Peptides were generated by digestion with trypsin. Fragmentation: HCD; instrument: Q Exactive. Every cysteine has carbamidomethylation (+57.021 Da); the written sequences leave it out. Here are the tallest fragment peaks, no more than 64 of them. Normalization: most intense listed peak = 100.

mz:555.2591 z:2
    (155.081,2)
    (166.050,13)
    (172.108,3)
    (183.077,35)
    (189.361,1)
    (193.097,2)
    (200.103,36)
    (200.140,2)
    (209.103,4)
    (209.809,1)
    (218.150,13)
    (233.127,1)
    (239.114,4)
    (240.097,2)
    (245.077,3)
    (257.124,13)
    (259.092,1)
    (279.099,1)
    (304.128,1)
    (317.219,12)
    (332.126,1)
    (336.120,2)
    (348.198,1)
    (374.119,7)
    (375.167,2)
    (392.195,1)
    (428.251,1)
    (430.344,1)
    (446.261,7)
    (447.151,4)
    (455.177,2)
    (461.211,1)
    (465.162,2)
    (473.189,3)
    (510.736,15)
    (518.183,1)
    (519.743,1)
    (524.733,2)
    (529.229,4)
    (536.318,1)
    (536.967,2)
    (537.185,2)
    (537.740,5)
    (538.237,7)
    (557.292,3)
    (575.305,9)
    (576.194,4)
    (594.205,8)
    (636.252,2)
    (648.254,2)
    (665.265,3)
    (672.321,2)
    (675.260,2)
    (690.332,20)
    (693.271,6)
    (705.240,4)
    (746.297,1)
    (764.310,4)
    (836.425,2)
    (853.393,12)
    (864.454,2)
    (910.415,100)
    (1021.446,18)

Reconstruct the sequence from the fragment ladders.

Precursor m/z 555.2591, charge 2+, neutral mass 1108.504 Da.

y series, reading in from the C-terminus, initial value water plus a proton (19.018):
y2 218.150: +199.132 = possibly A + K (order not shown)
y3 317.219: +99.069 = V
y4 446.261: +129.042 = E
y5 575.305: +129.044 = E
y6 690.332: +115.027 = D
y7 853.393: +163.061 = Y
y8 910.415: +57.022 = G
Difference between MH+ and the last y ion: 199.10 = possibly A + Q (order not shown)

Here is the b series, read from the N-terminus and starting from a proton (1.007):
b2 200.103: +199.096 = possibly A + Q (order not shown)
b3 257.124: +57.021 = G

Putting the steps together: [199.096 Da]GYDEEV[199.132 Da]. This is not a full sequence.

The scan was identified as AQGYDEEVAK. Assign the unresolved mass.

AQ accounts for the 199.096 gap (calc. 199.096).
AK accounts for the 199.132 gap (calc. 199.132).
Calculated mass 1108.504 Da; observed 1108.504 Da.

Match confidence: 99%
Peak assignments:
a2	172.108
b2-NH3	183.077
b2	200.103
y2-H2O	200.140
y2	218.150
b3-H2O	239.114
b3-NH3	240.097
int DE	245.077
b3	257.124
int EE	259.092
int YD	279.099
y3	317.219
int GYD	336.120
int DEE	374.119
y4-H2O	428.251
y4	446.261
int GYDE	465.162
int DEEV	473.189
y9-H2O²⁺	510.736
y9²⁺	519.743
int YDEE	537.185
y5-H2O	557.292
y5	575.305
y6-H2O	672.321
y6	690.332
y7	853.393
y8	910.415
y9-NH3	1021.446